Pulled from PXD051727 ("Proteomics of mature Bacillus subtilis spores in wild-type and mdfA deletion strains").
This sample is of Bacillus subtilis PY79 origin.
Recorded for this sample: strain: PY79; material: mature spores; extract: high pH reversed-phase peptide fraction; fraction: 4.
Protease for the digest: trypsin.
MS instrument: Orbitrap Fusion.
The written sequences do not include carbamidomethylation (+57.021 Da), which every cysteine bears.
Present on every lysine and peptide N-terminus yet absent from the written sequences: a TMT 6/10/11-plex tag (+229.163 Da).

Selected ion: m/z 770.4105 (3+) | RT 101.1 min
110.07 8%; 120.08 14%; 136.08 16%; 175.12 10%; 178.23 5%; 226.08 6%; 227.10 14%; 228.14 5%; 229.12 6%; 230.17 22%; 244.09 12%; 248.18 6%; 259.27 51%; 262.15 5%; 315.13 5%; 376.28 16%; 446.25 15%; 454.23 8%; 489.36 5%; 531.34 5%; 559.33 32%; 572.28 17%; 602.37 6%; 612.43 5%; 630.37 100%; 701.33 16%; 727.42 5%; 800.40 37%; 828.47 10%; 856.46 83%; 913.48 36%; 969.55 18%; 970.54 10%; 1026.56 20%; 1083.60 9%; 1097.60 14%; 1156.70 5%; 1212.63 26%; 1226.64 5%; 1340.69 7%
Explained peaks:
ion	m/z
y1 +R	175.12
y2 +S	262.15
y4 +FY	572.28
y5 +E	701.33
y6 +V	800.40
y7 +I	913.48
y8 +L	1026.56
y9 +A	1097.60
y10 +E	1226.64
y11 +N	1340.69
b2 +SE	446.25
b3 +L	559.33
b4 +A	630.37
b5 +P	727.42
b6 +E	856.46
b7 +I	969.55
b8 +N	1083.60
b9 +E	1212.63
a3	531.34
a4	602.37
a6	828.47
int. NE-18	226.08
int. PE	227.10
int. IN	228.14
int. VE	229.12
int. NE	244.09
int. NEA	315.13
int. PEIN	454.23
imm(F)	120.08
imm(Y)	136.08
cleaved tag	230.17
Suggested sequence: SELAPEINEALIVEFYSR 99%
Calculated monoisotopic mass: 2308.2154 Da
Bonds covered: 15 of 17
Organism: Bacillus subtilis
Observed mass: 2308.210 Da
Order taken from the database: S1-E2, F15-Y16